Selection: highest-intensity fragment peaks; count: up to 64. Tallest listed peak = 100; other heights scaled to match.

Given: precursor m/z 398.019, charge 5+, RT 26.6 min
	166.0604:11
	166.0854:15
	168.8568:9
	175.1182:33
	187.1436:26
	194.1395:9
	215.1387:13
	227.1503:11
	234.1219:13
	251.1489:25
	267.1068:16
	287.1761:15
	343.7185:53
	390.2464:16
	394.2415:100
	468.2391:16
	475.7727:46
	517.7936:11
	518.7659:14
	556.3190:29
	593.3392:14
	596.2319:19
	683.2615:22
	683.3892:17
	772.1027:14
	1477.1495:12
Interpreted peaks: 175.12 [y1]; 187.14 [int LT-CO]; 215.14 [int LT]; 251.15 [b2]; 267.11 [int HE]; 287.18 [y4++]; 343.72 [y5++]; 394.24 [y6++]; 468.24 [b8++]; 475.77 [y7++]; 518.77 [b9++]; 556.32 [y4-NH3]
ID: IHEKC(cam)PGLTYTLLERR
Confidence in the match: 90%
Bond coverage: 7 of 15
Protein match: Flavin-binding monooxygenase (MSMEI_1992, I7FI54)
Taxon: Mycolicibacterium smegmatis
Measured neutral mass: 1985.059 Da

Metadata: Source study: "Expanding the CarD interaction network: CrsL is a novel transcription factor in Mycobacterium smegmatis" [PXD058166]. Species: Mycolicibacterium smegmatis. The sample: material: cells; genotype: ApeB-FLAG; treatment: anhydrotetracycline induction; dose: 10 ng/mL anhydrotetracycline; time: stationary phase (24 h); medium: Middlebrook 7H9 with 0.2% glycerol and 0.05% Tween 80; extract: anti-FLAG immunoprecipitation eluate. Proteins were proteolysed with trypsin. Spectra were acquired by HCD fragmentation; the instrument was Orbitrap Fusion Lumos.